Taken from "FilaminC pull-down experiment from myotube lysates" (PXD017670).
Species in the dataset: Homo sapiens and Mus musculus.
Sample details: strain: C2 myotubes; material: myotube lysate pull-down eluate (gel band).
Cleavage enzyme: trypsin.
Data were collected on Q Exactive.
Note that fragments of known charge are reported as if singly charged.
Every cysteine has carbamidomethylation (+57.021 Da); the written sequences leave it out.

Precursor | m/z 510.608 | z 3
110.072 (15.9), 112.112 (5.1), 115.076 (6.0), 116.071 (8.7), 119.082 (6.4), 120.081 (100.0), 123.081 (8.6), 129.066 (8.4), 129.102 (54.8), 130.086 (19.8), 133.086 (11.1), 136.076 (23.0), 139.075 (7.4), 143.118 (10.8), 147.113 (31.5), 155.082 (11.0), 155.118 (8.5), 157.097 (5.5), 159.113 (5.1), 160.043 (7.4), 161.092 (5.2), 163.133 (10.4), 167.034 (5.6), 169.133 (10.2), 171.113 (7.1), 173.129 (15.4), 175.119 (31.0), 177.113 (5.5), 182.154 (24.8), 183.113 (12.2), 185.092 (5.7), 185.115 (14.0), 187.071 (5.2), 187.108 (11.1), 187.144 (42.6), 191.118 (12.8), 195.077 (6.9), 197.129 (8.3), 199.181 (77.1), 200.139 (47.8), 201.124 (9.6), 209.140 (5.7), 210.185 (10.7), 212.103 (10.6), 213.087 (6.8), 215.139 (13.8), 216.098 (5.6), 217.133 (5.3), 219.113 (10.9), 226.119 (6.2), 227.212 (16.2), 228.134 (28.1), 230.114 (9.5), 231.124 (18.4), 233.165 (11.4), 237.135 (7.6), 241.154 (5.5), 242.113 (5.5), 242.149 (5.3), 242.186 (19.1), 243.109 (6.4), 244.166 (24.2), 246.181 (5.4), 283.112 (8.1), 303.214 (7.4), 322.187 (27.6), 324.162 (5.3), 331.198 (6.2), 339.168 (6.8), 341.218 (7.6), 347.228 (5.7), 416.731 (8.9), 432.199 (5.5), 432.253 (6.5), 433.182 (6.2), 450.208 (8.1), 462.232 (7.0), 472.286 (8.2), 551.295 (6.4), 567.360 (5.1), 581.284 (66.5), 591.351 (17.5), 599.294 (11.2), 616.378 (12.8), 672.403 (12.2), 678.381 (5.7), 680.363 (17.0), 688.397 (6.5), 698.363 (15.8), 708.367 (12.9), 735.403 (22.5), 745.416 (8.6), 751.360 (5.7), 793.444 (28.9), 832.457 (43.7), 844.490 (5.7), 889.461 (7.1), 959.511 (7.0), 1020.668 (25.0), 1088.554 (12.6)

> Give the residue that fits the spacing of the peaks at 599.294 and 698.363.
A difference of 99.069 is observed; it matches valine (V), residue mass 99.068.

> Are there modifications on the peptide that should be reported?
Negative.

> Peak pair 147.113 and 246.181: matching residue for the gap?
Taking the difference yields 99.068, in agreement with valine (V), residue mass 99.068.

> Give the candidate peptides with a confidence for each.
FADKHVPGSPFTVK (confidence 0.99)

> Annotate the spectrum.
110.072 is H immonium | 120.081 is F immonium | 129.102 is y1-H2O | 130.086 is y1-NH3 | 147.113 is y1 | 191.118 is a2 | 219.113 is b2 | 242.113 is int. PGS | 246.181 is y2 | 339.168 is int. PGSP | 347.228 is y3 | 416.731 is y8(2+) | 462.232 is b4 | 581.284 is b5-H2O | 591.351 is y5 | 599.294 is b5 | 678.381 is y6 | 698.363 is b6 | 735.403 is y7 | 832.457 is y8

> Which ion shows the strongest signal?
m/z: 120.081 | Ion: F immonium | Description: the immonium ion of phenylalanine

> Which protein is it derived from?
Filamin-C (FLNC, Q14315, Homo sapiens), residues 2114 to 2127; number of other genes with the same peptide: 1.

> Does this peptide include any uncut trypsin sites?
Count: 1. Location: after K4.